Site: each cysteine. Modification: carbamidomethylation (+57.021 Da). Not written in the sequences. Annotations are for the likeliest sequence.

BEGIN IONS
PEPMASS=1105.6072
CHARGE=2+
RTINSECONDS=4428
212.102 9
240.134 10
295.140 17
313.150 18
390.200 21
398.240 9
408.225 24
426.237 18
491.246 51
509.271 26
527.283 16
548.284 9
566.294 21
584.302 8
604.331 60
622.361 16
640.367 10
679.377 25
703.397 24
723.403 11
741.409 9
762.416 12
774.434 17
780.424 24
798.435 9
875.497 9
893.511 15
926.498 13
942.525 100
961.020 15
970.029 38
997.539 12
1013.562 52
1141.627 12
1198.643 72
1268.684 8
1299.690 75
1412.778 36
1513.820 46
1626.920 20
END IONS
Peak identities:
int(PGG): 212.102
int(APA): 240.134
int(GTPG): 313.150
y3: 390.200
a5: 398.240
b5-H2O: 408.225
b5: 426.237
y4: 491.246
int(PGGTLT): 527.283
b7-H2O: 566.294
b7: 584.302
y5: 604.331
b8-H2O: 679.377
y6: 703.397
y7: 774.434
b9-H2O: 780.424
b9: 798.435
b10-H2O: 893.511
y9: 942.525
y20-H2O(2+): 961.020
y20(2+): 970.029
y10: 1013.562
y11: 1141.627
y12: 1198.643
b14: 1268.684
y13: 1299.690
y14: 1412.778
y15: 1513.820
y16: 1626.920
Proposed peptide: LGTPGGTLTLTGQAPAAVLTNEK, probability 0.99
Modified residues: none
Matched intensity: 86%
Bonds covered: 15 of 22
Source protein: WD domain G-beta repeat/PBS lyase HEAT-like repeat protein (MXAN_0142, Q1DFZ8)
Species: Myxococcus xanthus
Neutral mass: 2209.200 Da
Residues the ladder does not order: L1-T3, P4-G5, G6-T7, P15-A16, N21-K23

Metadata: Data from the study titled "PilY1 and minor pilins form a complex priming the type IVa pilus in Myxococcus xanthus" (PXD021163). Taxonomy: Myxococcus xanthus DK 1622. Experimental condition: strain: DK1622 derivative. Protease for the digest: trypsin. Mass spectrometer: Q Exactive.